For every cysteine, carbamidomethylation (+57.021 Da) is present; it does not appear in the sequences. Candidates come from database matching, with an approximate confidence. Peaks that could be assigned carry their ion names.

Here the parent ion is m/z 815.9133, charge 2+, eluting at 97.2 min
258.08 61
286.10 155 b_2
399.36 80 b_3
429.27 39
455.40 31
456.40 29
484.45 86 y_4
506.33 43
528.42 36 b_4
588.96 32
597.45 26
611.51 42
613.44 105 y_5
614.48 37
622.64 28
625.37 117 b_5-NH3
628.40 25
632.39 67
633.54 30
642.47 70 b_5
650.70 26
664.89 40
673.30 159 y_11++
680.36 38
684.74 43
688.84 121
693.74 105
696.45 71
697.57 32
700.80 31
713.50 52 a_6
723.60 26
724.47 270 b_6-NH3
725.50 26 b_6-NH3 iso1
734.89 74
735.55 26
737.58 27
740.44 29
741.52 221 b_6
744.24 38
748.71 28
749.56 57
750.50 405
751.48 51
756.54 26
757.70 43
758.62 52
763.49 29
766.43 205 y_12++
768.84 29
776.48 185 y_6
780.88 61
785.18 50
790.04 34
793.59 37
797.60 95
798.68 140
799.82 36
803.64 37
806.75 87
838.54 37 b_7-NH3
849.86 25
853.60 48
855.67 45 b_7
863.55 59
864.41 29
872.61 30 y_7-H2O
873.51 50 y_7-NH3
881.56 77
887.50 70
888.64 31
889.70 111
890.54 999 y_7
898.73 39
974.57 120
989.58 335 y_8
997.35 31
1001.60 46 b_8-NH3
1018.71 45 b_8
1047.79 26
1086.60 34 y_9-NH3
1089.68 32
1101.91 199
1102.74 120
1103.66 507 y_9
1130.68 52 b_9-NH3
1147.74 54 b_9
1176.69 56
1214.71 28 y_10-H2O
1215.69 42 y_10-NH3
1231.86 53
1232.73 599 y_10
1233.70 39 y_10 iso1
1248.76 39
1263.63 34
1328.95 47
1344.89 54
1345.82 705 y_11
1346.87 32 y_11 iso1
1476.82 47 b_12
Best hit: VWIENVNYEDTIK[+8.0142]
Reliability: 99%
PTMs: a heavy SILAC label on K13
Monoisotopic mass: 1629.8130 Da
Protein: Aldo/keto reductase family protein (NWMN_2104, A0A0H3KEC0)
Order not fixed by the main ion series: D10-I12

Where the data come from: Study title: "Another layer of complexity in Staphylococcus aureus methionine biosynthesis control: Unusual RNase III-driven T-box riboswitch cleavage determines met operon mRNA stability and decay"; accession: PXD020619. Organism(s): Staphylococcus aureus subsp. aureus str. Newman. Protease for the digest: trypsin. Fragmentation used: CID. Fragment m/z values are accurate only to about 0.5.